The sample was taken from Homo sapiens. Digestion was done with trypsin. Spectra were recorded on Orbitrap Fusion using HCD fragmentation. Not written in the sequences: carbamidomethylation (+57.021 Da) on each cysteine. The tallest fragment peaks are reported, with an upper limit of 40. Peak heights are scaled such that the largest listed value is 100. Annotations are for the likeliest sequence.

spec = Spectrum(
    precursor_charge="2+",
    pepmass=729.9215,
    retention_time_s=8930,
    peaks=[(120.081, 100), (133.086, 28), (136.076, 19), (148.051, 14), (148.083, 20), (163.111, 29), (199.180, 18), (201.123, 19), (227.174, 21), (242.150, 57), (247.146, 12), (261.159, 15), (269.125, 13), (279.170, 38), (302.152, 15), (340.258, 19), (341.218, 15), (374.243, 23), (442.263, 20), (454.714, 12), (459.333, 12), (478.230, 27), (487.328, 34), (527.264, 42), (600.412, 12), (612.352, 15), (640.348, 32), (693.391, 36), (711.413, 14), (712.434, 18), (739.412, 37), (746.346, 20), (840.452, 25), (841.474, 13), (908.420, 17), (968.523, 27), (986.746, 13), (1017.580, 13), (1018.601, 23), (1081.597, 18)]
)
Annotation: immonium F at 120.081, b2+ at 242.150, y2-H2O+ at 261.159, y2+ at 279.170, b3+ at 341.218, b4+ at 442.263, int(PPGFQ) at 527.264, int(PPGFQL) at 640.348, b7+ at 693.391, b8+ at 840.452, b9+ at 968.523, y9+ at 1017.580, b10+ at 1081.597
Top candidate: IQVTPPGFQLVFL, 0.99
Modified residues: none | Chemical formula: C72H111N15O17 | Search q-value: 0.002 | From protein: X-ray repair cross-complementing protein 6 (XRCC6, P12956) | Species: Homo sapiens | Precursor neutral mass: 1457.828 Da | Specificity: one end was not made by the enzyme | Order not shown by the fragments: I1-Q2, P5-G7, F12-L13